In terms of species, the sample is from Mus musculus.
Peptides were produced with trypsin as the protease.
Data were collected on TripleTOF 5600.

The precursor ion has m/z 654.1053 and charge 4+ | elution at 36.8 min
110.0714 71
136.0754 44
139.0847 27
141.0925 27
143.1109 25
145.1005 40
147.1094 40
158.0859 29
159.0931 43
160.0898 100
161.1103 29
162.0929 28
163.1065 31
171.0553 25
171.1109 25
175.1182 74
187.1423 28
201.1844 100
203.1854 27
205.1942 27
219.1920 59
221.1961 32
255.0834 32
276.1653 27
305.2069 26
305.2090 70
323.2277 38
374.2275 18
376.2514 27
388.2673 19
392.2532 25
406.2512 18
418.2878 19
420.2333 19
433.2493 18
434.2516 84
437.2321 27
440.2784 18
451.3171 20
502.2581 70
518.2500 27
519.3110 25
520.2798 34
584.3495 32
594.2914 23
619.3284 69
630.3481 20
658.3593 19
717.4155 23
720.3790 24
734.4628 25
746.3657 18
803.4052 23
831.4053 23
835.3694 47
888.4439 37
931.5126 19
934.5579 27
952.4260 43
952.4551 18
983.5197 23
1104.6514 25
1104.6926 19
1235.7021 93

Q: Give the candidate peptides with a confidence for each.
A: (+304.21)-EANM(+15.99)EGIVTIMGLK(+304.21)PETR (0.99)

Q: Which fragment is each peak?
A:
175.1182: y1
276.1653: y2
305.2090: whole tag
406.2512: a1
434.2516: b1
502.2581: y4
619.3284: b3
831.4053: b5-CH4SO
934.5579: y5
952.4260: b6
1104.6514: y7
1235.7021: y8

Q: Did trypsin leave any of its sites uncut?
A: None present.